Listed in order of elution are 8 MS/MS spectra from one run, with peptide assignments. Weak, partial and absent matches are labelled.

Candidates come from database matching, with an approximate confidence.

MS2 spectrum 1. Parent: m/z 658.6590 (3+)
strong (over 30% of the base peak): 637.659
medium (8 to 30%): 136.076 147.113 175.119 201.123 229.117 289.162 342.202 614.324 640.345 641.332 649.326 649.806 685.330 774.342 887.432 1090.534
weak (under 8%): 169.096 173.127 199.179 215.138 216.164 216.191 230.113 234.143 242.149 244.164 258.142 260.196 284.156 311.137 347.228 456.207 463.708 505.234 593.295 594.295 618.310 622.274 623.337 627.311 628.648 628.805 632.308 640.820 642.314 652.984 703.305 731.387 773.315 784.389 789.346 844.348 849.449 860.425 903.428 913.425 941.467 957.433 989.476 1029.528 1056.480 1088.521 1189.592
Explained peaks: 175.12 y(1), 311.14 b(6)++, 463.71 b(9)++, 652.98 parent-NH3+++, 789.35 b(8), 849.45 y(7)
Sequences that fit:
- (+26.02)-AGEEHAPAHAQSFLAQQR, probability 0.25
- another sequence or form, probability 0.75

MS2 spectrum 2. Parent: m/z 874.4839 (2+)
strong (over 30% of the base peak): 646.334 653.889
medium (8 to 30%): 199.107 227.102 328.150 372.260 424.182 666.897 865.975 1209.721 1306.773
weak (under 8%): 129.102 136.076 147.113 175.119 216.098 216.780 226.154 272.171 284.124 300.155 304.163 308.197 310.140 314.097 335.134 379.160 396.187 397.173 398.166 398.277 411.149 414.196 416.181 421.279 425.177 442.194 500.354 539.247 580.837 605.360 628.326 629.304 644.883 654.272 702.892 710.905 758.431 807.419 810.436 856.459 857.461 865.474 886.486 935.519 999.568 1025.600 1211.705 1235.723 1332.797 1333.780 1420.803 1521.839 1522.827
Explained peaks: 129.10 y(1)-H2O, 147.11 y(1), 199.11 a(2), 216.10 int(TN), 226.15 int(KP), 227.10 b(2), 300.16 a(3), 308.20 int(PPI), 310.14 b(3)-H2O, 328.15 b(3), 372.26 y(3), 414.20 a(4), 421.28 int(PPII), 424.18 b(4)-H2O, 442.19 b(4), 500.35 y(4), 539.25 b(5), 605.36 y(10)++, 644.88 y(11)-H2O++, 653.89 y(11)++, 710.91 y(12)++, 758.43 y(6), 865.47 parent-H2O++, 865.98 parent-NH3++, 886.49 y(7), 999.57 y(8), 1209.72 y(10), 1306.77 y(11), 1420.80 y(12), 1521.84 y(13)
Sequences that fit:
- (+26.02)-EATNPPIIQEEKPKK, probability 0.85
- another sequence or form, probability 0.15
Modifications: an acetaldehyde adduct on the N-terminus
Precursor error: +0.9 ppm
Protein match: Protein disulfide-isomerase A3 (Pdia3, P27773)

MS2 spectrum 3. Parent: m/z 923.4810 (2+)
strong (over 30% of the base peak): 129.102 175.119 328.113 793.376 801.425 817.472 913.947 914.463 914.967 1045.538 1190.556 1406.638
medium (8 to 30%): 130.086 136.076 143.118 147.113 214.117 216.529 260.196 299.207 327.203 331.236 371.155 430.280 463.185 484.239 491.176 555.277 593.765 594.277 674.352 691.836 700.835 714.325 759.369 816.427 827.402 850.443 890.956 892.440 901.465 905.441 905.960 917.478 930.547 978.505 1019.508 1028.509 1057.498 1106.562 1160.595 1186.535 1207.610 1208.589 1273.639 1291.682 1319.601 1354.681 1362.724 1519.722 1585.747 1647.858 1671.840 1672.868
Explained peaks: 175.12 y(1), 214.12 int(AAA), 801.43 b(6), 816.43 y(8), 914.97 parent-NH3++, 917.48 y(9), 1028.51 y(10)-NH3, 1045.54 y(10), 1273.64 y(12), 1647.86 y(15), 1671.84 b(15)
Sequences that fit:
- (+42.01)-RNFILDQTNVSAAAQR, probability 0.35
- another sequence or form, probability 0.65

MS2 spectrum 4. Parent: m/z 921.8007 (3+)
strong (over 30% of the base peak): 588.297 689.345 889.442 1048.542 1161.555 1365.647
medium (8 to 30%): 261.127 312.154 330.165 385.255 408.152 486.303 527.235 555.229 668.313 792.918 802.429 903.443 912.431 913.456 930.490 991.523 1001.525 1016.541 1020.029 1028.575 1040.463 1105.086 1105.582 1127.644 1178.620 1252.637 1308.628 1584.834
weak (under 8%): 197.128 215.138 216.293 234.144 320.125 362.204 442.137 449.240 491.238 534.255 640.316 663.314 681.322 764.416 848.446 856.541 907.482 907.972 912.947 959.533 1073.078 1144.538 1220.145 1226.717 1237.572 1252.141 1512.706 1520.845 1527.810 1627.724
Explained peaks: 385.26 y(3), 486.30 y(4), 527.24 a(4), 555.23 b(4), 640.32 a(5), 668.31 b(5), 764.42 y(14)++, 792.92 y(15)++, 848.45 y(16)-NH3++, 907.48 y(17)++, 991.52 y(19)++, 1016.54 y(21)-CH4SO++, 1020.03 y(20)++, 1028.58 y(9), 1048.54 y(21)++, 1105.09 y(22)++, 1105.58 y(22)++ isotope, 1127.64 y(10), 1161.56 b(11)-H2O, 1178.62 y(23)++, 1226.72 y(11), 1520.85 y(15)-CH4SO, 1527.81 y(14), 1584.83 y(15)
Sequences that fit:
- IMM(+31.99)FIGGPATQGPGM(+15.99)VVGDELKTPIR, probability 0.50
- IM(+31.99)MFIGGPATQGPGM(+15.99)VVGDELKTPIR, probability 0.25
- IM(+31.99)MFIGGPATQGP(+15.99)GMVVGDELKTPIR, probability 0.15
The fragments leave the site open.
Protein match: Protein transport protein Sec23A (Sec23a, Q01405)

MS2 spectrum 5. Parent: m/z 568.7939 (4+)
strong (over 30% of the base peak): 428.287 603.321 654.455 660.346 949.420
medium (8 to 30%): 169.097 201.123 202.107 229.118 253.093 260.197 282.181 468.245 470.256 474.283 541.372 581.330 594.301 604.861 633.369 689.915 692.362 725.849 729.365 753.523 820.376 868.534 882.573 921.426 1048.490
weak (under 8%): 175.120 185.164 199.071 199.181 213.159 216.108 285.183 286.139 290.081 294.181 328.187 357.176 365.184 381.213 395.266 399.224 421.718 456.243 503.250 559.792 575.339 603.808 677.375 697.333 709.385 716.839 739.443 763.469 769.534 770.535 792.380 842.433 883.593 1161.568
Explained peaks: 294.18 y(2), 381.21 y(3), 421.72 b(7)++, 468.25 y(4), 503.25 b(8)++, 559.79 b(9)++, 581.33 y(5), 594.30 b(10)-H2O++, 692.36 y(6)-NH3, 697.33 b(12)++, 709.39 y(6), 716.84 b(13)-H2O++, 725.85 b(13)++, 842.43 b(7)
Sequences that fit:
- (+42.01)-LGHNQLHYLSMGGLQISSFK, probability 0.25
- another sequence or form, probability 0.75

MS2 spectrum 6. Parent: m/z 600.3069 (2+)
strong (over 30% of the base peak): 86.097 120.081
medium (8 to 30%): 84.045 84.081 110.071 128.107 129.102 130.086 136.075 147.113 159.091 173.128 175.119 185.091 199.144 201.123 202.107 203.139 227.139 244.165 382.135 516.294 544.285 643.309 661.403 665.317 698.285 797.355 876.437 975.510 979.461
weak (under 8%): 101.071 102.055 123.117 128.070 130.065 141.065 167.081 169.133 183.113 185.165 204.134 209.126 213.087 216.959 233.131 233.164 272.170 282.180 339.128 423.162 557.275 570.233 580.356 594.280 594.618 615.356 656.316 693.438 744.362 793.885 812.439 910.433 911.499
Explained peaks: 84.05 imm. E-H2O, 86.10 imm. L/I, 101.07 imm. Q, 102.06 imm. E, 110.07 imm. H, 120.08 imm. F, 203.14 y(2), 423.16 b(3), 570.23 b(4), 698.29 b(5), 797.36 b(6), 910.43 b(7), 979.46 b(8)-H2O
Sequences that fit:
- (+42.01)-ENHFQVLSLA, probability 0.70
- another sequence or form, probability 0.30

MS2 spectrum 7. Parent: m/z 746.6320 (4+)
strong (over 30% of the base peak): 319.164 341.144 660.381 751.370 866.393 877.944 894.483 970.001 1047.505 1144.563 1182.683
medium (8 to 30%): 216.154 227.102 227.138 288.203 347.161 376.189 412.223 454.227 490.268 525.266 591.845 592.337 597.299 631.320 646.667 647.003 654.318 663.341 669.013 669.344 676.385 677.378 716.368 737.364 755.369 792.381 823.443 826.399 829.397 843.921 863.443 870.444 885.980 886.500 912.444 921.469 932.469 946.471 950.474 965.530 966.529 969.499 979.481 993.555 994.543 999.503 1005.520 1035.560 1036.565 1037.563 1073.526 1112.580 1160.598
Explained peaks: none made
Sequences that fit: no reliable match

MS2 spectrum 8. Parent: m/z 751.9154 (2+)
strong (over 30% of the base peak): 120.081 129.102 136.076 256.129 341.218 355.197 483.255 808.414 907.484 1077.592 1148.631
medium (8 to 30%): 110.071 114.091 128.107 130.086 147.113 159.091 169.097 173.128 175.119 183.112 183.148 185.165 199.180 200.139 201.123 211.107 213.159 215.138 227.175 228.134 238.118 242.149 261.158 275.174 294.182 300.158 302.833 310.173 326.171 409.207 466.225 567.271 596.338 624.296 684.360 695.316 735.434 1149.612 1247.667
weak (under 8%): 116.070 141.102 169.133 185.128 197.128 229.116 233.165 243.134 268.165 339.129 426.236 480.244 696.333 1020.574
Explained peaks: 114.09 a(1), 120.08 imm. F, 129.10 y(1)-H2O, 130.09 y(1)-NH3, 147.11 y(1), 185.13 int(LA), 185.17 int(LV-CO), 213.16 int(LV), 228.13 a(2), 238.12 b(2)-H2O, 242.15 int(AGL), 256.13 b(2), 294.18 y(2), 341.22 int(VAGL), 355.20 b(3), 409.21 y(3), 426.24 b(4), 466.23 b(5)-NH3, 480.24 y(4), 483.26 b(5), 567.27 y(5), 596.34 b(6), 624.30 y(6), 808.41 y(8), 907.48 y(9), 1020.57 y(10), 1077.59 y(11), 1148.63 y(12)
Sequences that fit:
- (+42.01)-VNVAGLVLAGSADFK, probability 0.90
Modifications: acetylation on the N-terminus
Precursor error: +1.5 ppm
Protein match: Eukaryotic peptide chain release factor subunit 1 (Etf1, Q8BWY3)

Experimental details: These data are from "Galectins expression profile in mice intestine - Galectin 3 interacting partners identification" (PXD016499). The biological material was derived from Mus musculus. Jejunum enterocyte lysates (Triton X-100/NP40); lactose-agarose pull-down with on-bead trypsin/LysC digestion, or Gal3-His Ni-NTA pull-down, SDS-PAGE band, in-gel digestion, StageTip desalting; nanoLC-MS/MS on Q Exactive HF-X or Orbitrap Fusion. Sample conditions: strain: C57BL/6; material: jejunum enterocytes. Digestion was done with trypsin. Precursor fragmentation: HCD.